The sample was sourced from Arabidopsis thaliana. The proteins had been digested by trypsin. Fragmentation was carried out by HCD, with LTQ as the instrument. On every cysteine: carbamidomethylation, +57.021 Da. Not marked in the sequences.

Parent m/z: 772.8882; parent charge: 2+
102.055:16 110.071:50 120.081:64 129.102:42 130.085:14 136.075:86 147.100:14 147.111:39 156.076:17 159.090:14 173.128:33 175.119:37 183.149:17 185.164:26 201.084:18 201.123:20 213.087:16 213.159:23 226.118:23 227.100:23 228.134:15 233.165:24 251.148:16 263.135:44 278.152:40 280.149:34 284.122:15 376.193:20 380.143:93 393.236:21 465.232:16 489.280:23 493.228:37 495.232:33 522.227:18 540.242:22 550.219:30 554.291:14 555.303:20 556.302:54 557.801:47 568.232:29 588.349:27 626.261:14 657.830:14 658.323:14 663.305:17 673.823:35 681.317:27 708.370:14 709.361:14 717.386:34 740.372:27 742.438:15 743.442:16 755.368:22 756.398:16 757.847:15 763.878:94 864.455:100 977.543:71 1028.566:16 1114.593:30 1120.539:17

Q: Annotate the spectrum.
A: y7 = 864.46, precursor-H2O^2 = 763.88, y8 = 977.54, imm(F) = 120.08, imm(H) = 110.07, y9^2 = 557.80, y1 = 175.12, y6 = 717.39, y9 = 1114.59, b5-H2O = 550.22, b5 = 568.23, b6 = 681.32, y5 = 588.35, internal VI-CO = 185.16, y4 = 489.28, internal VI = 213.16, a5 = 540.24, y3 = 376.19, b6-H2O = 663.31, a1 = 102.06, internal HL = 251.15, b2-H2O = 213.09, internal IN = 228.13, b3-H2O = 284.12, y12^2 = 708.37

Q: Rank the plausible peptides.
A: ETAEHLFEVINSR [0.99]

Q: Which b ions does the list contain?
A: b5 and b6.

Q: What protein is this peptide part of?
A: Glycerol-3-phosphate dehydrogenase [NAD(+)] GPDHC1, cytosolic (GPDHC1, O22216), residues 86 to 98.